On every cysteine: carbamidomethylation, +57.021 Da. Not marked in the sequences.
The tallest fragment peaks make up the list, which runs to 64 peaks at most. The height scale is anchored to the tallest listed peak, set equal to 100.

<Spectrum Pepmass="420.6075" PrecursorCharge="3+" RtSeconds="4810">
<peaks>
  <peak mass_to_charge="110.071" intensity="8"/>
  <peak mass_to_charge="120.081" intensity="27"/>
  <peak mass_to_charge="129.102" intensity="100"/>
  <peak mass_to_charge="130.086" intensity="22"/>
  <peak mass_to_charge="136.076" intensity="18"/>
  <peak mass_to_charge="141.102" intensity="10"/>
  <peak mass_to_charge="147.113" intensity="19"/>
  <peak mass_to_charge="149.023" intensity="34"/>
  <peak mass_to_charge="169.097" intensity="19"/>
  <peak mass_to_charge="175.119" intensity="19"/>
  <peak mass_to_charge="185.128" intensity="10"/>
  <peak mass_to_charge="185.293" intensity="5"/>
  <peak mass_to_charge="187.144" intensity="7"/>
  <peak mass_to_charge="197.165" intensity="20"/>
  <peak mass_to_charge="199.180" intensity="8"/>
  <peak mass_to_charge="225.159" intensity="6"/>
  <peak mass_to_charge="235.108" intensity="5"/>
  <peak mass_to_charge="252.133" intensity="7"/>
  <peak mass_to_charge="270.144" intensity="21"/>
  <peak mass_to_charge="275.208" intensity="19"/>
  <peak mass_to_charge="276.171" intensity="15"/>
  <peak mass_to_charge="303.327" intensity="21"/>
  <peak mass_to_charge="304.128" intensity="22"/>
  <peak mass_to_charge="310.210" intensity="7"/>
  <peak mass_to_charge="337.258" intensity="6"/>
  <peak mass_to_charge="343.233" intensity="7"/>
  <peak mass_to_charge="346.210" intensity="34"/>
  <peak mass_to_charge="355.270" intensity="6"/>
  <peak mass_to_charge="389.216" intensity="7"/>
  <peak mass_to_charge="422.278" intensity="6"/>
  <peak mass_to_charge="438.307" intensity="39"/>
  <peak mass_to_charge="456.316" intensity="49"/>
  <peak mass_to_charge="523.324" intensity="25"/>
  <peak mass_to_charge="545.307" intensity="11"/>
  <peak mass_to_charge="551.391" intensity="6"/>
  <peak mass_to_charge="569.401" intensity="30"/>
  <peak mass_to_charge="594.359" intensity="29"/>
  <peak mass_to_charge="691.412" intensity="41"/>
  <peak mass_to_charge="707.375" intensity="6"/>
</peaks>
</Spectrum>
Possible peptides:
1. KLITIPATFKK, 75%
2. KLLTIPATFKK, 25%
These differ only by I and L, which have the same mass.
Measured neutral mass: 1258.801 Da
What each peak is under the best match:
120.08 → F immonium
129.10 → y1-H2O
130.09 → y1-NH3
141.10 → internal-PA-CO
147.11 → y1
169.10 → internal-PA
225.16 → b2-NH3
252.13 → internal-PAT-H2O
270.14 → internal-PAT
275.21 → y2
276.17 → internal-FK
337.26 → b3-H2O
346.21 → y6^2
355.27 → b3
422.28 → y3
438.31 → b4-H2O
456.32 → b4
523.32 → y4
545.31 → internal-PATFK
551.39 → b5-H2O
569.40 → b5
594.36 → y5
691.41 → y6

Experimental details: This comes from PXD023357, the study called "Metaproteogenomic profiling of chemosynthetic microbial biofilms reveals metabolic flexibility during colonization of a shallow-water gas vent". Recorded for this sample: organism: microbial mat metagenome (Epsilon- and Gammaproteobacteria); material: filamentous microbial biofilm; setting: shallow-water marine gas vent, about 3 m depth; extract: total protein, Laemmli buffer and urea, in-gel trypsin digest; method: label-free nanoLC-MS/MS, C18, Q Exactive HF, data-dependent acquisition. Digestion of the proteins employed trypsin.